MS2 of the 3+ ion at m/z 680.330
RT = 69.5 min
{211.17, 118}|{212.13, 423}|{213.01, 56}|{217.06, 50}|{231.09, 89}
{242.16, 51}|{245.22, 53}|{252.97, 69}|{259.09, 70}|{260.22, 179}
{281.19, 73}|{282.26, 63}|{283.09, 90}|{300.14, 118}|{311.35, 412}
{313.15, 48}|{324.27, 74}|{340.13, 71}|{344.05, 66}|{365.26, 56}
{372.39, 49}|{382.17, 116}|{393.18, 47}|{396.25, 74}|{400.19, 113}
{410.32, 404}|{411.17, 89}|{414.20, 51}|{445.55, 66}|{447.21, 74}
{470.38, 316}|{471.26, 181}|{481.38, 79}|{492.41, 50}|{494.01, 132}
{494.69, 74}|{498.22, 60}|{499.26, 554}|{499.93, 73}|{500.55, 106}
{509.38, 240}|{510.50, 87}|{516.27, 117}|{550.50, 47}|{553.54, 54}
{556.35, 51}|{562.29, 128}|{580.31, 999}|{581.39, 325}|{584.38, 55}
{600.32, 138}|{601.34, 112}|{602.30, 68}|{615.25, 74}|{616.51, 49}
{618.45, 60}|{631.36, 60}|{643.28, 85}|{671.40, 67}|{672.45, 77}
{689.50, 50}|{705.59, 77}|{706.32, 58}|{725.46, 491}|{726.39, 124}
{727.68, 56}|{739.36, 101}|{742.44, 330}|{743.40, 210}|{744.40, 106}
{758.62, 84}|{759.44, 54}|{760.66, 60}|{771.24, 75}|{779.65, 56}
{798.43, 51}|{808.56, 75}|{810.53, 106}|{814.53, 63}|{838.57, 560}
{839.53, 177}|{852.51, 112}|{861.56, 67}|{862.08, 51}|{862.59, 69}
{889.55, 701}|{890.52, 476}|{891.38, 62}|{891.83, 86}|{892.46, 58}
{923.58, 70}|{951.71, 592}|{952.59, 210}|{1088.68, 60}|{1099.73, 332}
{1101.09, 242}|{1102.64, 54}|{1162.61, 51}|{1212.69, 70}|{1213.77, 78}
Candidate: HDFVPELIPNVVVPSDM(ox)D
Reliability: 99%
Other contenders: -
PTMs: oxidation on M17; Calculated mass: 2037.9717 Da; Explained intensity: 33%; Neutral mass: 2037.968 Da; Peptide ends: one end was not made by the enzyme; Order not fixed by the main ion series: H1-F3, P5-E6, P9-N10, P14-S15, M17-D18
Interpreted peaks: y2 at 281.19; b3-H2O at 382.17; y3 at 396.25; b3 at 400.19; b4 at 499.26; y5-H2O at 562.29; y5 at 580.31; y5 13C at 581.39; b6 at 725.46; b6 13C at 726.39; a7 at 810.53; b7 at 838.57; b7 13C at 839.53; b8 at 951.71; b8 13C at 952.59; y10 at 1088.68; b10 at 1162.61

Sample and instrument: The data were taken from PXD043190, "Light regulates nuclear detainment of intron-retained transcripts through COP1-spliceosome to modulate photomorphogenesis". Origin (species): Arabidopsis thaliana. Proteins were cut into peptides with trypsin. MS/MS on Orbitrap Fusion, fragmentation by HCD. Fragment tolerance: 0.5 m/z.